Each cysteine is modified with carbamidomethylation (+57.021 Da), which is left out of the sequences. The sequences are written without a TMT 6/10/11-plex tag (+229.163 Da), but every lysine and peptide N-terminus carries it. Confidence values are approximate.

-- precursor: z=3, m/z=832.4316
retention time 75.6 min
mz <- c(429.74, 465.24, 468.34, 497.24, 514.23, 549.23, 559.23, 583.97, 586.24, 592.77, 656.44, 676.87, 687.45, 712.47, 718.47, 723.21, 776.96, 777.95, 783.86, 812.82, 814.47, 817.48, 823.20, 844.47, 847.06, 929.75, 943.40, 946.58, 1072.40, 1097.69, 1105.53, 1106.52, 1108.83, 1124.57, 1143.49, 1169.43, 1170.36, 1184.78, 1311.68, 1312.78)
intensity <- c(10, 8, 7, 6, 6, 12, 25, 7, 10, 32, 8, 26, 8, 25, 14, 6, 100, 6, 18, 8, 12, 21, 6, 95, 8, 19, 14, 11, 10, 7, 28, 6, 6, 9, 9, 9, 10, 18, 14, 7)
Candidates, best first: unassigned
Precursor neutral mass: 2494.273 Da

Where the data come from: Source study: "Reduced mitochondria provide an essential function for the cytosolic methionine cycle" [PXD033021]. Species: Paratrimastix pyriformis. Recorded for this sample: material: cells; tmt channels: differential centrifugation subcellular fractions (LOPIT). Peptides were produced with trypsin as the protease. Data were collected with CID fragmentation on Orbitrap Fusion. Fragment masses are of low resolution, good to about 0.5 m/z.